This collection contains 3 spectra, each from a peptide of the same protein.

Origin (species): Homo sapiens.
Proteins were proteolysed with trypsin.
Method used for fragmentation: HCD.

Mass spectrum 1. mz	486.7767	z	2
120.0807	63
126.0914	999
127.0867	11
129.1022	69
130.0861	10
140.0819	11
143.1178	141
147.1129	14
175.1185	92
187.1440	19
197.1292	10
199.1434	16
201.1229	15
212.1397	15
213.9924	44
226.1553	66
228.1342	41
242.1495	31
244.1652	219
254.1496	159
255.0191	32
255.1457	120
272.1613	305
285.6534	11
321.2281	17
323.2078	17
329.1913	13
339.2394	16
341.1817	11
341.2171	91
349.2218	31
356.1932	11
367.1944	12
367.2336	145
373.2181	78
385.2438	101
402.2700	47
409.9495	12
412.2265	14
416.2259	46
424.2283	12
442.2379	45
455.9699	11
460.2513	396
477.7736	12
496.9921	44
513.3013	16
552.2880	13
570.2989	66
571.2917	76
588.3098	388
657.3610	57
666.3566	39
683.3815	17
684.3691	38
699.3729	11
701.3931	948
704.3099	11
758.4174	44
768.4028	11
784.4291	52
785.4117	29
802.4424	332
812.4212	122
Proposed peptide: [Acetyl]-KTLQSTPR
ID confidence: 90%
Next best: K[Acetyl]TLQSTPR (10%)
These differ only in where the modification sits.
Assignments (top candidate):
175.1185,y1 +R
373.2181,y3 +TP
460.2513,y4 +S
588.3098,y5 +Q
802.4424,y7 +TL
272.1613,b2 +[Acetyl]-KT
385.2438,b3 +L
513.3013,b4 +Q
255.1457,y2-NH3
356.1932,y3-NH3
442.2379,y4-H2O
570.2989,y5-H2O
285.6534,y5-H2O++
784.4291,y7-H2O
785.4117,y7-NH3
254.1496,b2-H2O
367.2336,b3-H2O
683.3815,b6-H2O
143.1178,a1
244.1652,a2
477.7736,precursor-H2O++
242.1495,internal LQ

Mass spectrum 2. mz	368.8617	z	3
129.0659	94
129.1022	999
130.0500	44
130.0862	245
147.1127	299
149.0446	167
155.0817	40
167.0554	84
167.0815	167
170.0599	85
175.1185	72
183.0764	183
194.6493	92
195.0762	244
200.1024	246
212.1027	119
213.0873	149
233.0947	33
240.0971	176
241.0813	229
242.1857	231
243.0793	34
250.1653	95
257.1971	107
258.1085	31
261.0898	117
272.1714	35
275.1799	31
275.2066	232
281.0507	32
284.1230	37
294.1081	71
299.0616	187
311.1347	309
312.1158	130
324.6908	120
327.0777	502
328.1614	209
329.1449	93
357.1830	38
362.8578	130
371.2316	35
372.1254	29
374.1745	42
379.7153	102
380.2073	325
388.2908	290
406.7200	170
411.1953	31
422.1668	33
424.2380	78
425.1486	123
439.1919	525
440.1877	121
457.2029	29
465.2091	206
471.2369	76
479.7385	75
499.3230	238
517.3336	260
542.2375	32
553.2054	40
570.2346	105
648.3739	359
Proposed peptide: QEAQMELKK
ID confidence: 99%
Next best: none close
Assignments:
147.1127,y1 +K
275.2066,y2 +K
388.2908,y3 +L
194.6493,y3++
517.3336,y4 +E
648.3739,y5 +M
324.6908,y5++
424.2380,y7++ +AQ
258.1085,b2 +QE
329.1449,b3 +A
457.2029,b4 +Q
479.7385,b8++
129.1022,y1-H2O
130.0862,y1-NH3
257.1971,y2-H2O
499.3230,y4-H2O
250.1653,y4-H2O++
379.7153,y6-H2O++
380.2073,y6-NH3++
240.0971,b2-H2O
241.0813,b2-NH3
311.1347,b3-H2O
312.1158,b3-NH3
439.1919,b4-H2O
570.2346,b5-H2O
362.8578,precursor-H2O+++
200.1024,internal AQ
233.0947,internal ME-CO
242.1857,internal LK
243.0793,internal ME-H2O
261.0898,internal ME
374.1745,internal MEL

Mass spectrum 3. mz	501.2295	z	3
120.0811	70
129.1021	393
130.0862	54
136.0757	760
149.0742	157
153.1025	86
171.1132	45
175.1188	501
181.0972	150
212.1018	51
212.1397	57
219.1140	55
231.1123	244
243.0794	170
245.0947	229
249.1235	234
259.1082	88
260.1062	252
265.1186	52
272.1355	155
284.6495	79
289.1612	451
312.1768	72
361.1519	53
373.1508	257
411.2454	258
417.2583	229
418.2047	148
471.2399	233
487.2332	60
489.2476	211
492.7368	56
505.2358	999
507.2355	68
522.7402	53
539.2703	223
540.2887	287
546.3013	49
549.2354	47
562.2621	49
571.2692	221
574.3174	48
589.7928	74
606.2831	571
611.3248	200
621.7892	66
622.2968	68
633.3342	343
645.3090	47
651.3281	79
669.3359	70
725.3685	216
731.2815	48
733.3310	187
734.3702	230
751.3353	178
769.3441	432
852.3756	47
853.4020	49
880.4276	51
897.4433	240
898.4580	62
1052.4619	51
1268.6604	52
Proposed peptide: KMQTPM[Oxidation]YTSENR
ID confidence: 98%
Next best: none close
Assignments:
175.1188,y1 +R
289.1612,y2 +N
418.2047,y3 +E
505.2358,y4 +S
606.2831,y5 +T
769.3441,y6 +Y
489.2476,b4
733.3310,b6 +PM[Oxidation]
272.1355,y2-NH3
751.3353,y6-H2O
549.2354,y9-NH3++
471.2399,b4-H2O
284.6495,b5-H2O++
669.3359,b6-CH4SO
245.0947,internal PM[Oxidation]
260.1062,internal MQ
265.1186,internal YT
361.1519,internal MQT
136.0757,Imm-Y

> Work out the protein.
Factor associated with metabolism and energy (CCDC198, Q9NVL8).

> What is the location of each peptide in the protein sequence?
KMQTPMYTSENR (137-148), QEAQMELKK (164-172), KTLQSTPR (192-199).

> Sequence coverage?
29 of the 296 residues, or 10%.